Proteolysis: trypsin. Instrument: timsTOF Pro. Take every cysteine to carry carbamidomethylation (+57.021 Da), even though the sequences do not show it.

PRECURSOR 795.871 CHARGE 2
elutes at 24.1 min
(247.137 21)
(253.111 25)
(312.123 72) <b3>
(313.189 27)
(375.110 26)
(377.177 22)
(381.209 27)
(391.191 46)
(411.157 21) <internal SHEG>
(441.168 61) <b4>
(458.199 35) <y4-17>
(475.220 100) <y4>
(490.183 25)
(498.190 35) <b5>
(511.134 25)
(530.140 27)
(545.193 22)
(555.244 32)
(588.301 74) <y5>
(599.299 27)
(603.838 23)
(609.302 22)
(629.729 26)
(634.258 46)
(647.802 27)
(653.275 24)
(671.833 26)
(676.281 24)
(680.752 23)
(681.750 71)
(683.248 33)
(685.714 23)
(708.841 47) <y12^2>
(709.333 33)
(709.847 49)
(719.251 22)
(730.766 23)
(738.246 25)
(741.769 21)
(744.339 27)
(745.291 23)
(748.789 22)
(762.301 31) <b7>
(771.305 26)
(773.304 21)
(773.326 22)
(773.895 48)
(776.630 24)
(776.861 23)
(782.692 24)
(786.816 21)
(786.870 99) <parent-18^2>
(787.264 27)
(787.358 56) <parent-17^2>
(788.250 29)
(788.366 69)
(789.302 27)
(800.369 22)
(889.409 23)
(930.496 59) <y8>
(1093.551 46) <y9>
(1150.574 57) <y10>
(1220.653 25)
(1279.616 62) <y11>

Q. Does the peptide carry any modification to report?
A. The answer is no.

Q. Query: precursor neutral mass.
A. (m/z − 1.00728) × 2 = 1589.727 Da.

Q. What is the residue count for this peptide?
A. Residues: 14.

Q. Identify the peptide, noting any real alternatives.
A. SSHEGYTQIIANDR
Probability: 99%

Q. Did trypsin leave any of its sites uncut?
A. Missed sites: 0.

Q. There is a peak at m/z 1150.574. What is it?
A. The m/z 1150.574 peak is y10, meaning the last 10 residues (GYTQIIANDR), charge 1+.

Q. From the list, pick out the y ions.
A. y4, y5, y8, y9, y10, y11 and y12.